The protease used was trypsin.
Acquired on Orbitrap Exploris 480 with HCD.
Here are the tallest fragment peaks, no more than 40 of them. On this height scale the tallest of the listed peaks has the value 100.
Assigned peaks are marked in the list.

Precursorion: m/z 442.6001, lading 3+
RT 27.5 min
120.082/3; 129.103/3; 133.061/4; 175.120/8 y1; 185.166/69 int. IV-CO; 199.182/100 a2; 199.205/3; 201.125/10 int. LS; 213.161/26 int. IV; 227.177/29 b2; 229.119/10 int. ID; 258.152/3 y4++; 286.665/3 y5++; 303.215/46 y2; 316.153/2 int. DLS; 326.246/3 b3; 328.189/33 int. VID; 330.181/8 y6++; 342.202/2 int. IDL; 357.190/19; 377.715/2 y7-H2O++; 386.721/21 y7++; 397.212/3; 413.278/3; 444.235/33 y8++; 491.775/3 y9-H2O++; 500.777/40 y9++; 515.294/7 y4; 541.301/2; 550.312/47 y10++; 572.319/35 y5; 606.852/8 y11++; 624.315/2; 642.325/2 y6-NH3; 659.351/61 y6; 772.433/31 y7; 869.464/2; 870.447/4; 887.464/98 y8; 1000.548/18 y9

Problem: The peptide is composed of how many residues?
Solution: Number of residues: 12.

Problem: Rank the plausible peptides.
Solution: LIVIDLSGPDKR [0.99]

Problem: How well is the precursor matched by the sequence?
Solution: theoretical_mz=442.5978; error=+5.3 ppm.

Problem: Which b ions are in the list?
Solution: b2 and b3.

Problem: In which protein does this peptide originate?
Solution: Peptide deformylase (def, A0A4P6HFN4, Solidesulfovibrio carbinolicus), residues 57 to 68.